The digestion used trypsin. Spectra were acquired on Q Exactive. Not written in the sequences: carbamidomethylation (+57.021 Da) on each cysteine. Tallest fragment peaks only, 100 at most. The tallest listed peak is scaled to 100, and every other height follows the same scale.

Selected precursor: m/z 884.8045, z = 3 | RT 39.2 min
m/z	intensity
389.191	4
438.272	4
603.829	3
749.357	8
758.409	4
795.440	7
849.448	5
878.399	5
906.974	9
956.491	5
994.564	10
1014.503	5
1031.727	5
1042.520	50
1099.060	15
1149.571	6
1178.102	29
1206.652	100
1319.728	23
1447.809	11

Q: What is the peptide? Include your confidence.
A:
1) AIIGTIGDVDSYQLPDAKGYSSLLR (confidence 99%)

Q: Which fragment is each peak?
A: b(5)-H2O (438.272), y(11)²⁺ (603.829), y(7) (795.440), y(15)²⁺ (849.448), y(16)²⁺ (906.974), y(17)²⁺ (956.491), y(9) (994.564), y(19)²⁺ (1042.520), y(20)²⁺ (1099.060), y(21)²⁺ (1149.571), y(22)²⁺ (1178.102), y(11) (1206.652), y(12) (1319.728), y(13) (1447.809)

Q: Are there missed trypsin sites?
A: Yes, 1; the enzyme did not cut after K18.

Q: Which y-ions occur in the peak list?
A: y7, y9, y11, y12, y13, y15, y16, y17, y19, y20, y21 and y22.